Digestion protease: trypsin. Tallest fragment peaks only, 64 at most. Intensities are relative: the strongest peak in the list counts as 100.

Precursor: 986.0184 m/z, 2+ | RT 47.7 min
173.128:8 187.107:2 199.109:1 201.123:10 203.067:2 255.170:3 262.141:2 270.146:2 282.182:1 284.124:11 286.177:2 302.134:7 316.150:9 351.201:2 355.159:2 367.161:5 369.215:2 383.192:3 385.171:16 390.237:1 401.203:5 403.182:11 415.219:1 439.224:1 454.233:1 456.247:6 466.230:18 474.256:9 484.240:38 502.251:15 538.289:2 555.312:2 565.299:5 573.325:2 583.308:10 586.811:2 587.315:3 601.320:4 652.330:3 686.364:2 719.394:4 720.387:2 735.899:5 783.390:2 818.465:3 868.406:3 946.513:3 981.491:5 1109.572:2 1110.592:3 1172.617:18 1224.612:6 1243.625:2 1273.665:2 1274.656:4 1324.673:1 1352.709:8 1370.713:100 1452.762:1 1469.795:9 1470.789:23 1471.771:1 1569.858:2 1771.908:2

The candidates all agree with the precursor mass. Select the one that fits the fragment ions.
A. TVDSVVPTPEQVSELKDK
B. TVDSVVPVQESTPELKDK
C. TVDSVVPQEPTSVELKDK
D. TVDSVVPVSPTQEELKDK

A fits best. Matched b and y ions by option: 16 for A, 10 for B, 11 for C and 10 for D.

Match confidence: confident, 99%
Matched peaks: 262.141 y2+, 390.237 y3+, 719.394 y6+, 818.465 y7+, 946.513 y8+, 538.289 y9++, 1172.617 y10+, 586.811 y10++, 1273.665 y11+, 1370.713 y12+, 1469.795 y13+, 201.123 b2+, 316.150 b3+, 403.182 b4+, 502.251 b5+, 601.320 b6+, 1352.709 y12-H2O+, 1452.762 y13-NH3+, 385.171 b4-H2O+, 484.240 b5-H2O+, 583.308 b6-H2O+, 173.128 a2+, 474.256 a5+, 573.325 a6+, 187.107 SV internal, 199.109 PT internal, 203.067 DS internal, 284.124 VDS-H2O internal, 286.177 SVV internal, 302.134 VDS internal, 355.159 PEQ internal, 401.203 VDSV internal, 454.233 PEQV internal, 652.330 PTPEQV internal